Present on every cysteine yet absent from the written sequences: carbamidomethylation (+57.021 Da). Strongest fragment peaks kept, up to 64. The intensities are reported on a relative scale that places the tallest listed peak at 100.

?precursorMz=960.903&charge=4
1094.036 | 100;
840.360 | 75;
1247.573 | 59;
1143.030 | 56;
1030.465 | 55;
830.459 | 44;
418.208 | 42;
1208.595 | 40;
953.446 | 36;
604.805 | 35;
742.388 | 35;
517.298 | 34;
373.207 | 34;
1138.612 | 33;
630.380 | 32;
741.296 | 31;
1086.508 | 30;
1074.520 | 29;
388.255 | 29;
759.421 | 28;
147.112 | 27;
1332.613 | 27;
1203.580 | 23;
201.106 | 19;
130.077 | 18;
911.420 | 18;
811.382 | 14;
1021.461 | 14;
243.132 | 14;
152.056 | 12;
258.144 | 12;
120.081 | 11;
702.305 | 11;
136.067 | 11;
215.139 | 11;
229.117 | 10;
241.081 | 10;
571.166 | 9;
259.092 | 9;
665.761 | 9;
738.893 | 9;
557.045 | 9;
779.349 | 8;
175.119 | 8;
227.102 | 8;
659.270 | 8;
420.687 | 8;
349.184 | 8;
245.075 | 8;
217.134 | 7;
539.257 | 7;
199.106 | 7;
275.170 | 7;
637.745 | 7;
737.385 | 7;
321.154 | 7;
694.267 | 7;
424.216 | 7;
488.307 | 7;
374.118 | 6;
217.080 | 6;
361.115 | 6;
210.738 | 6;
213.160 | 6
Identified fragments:
147.112 y1
229.117 b2
258.144 y2-NH3
275.170 y2
349.184 int(PPPG)
361.115 int(NMD)
374.118 int(DEE)
388.255 y3
517.298 y4
630.380 y5
702.305 b6
742.388 y6-NH3
759.421 y6
830.459 y7
1074.520 y9
1094.036 y20-H3PO4²⁺
1143.030 y20²⁺
1203.580 y10
1332.613 y11
Peptide: VENMDIS[+79.9663]DEEEGGAPPPGS[+79.9663]PQVLEEDEAELELQK
Match confidence: 90%
Modified residues: phosphorylation on S7 and phosphorylation on S19; Chemical formula: C154H244N38O70P2S; Calculated mass: 3839.5897 Da; Share of listed intensity explained: 40%; Cleavages seen: 13 of 33; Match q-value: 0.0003; Source protein: U4/U6.U5 tri-snRNP-associated protein 1 (SART1, O43290); Taxon: Homo sapiens; Residues the ladder does not order: V1-E2, N3-I6, S7-A14, P15-L23, D26-E27

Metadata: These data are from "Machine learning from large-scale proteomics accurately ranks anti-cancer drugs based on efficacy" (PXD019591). The sample was prepared from Homo sapiens. For digestion, trypsin was used. Measured on Q Exactive Plus.